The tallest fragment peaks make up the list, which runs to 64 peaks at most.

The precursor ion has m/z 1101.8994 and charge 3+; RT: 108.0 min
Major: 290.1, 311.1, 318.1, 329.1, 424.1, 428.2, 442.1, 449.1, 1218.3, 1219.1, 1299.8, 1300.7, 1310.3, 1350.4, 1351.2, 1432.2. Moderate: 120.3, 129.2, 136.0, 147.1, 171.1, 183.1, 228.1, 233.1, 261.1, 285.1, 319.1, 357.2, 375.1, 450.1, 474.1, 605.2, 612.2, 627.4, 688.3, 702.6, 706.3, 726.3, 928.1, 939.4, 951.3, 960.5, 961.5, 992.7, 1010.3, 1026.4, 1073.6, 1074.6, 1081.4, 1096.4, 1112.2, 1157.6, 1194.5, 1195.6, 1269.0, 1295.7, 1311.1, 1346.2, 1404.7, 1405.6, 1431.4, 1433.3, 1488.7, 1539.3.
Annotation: y1 147.1, y3 357.2, y8 939.4, y11 1194.5, y13 1404.7, y21(2+) 1218.3, y22(2+) 1299.8, y23(2+) 1350.4, y25(2+) 1488.7, y25(3+) 992.7, y26(2+) 1539.3, y26(3+) 1026.4, b2 171.1, b3 228.1, b4 329.1, b5 442.1, b6 605.2, b7 706.3, b4-H2O 311.1, b5-H2O 424.1, b7-H2O 688.3, b10 or y10 1081.4, y19(2+) or b19(2+) 1112.2, imm Y 136.0, y11 isotope 1195.6, y13 isotope 1405.6
Proposed peptide: [Acetyl]-AGGTLYTYPDNWRAYKPLIAAQYSGFPIK (prob. 99%)
Modifications: acetylation on the N-terminus; Molecular formula: C157H227N37O42; Precursor mass error: -0.0 ppm; Explained intensity: 42%; Observed mass: 3302.676 Da

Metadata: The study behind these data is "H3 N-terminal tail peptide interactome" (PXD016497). Organism(s): Xenopus laevis. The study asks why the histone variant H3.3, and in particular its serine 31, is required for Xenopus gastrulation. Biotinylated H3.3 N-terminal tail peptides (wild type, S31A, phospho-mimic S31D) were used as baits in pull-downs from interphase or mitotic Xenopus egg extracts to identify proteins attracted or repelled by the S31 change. Recorded for this sample: material: egg extract; extract: biotinylated H3.3 N-terminal tail peptide pull-down, streptavidin beads. For digestion, trypsin was used. Run on Orbitrap Fusion, fragmented with HCD. Fragment tolerance: 0.5 m/z.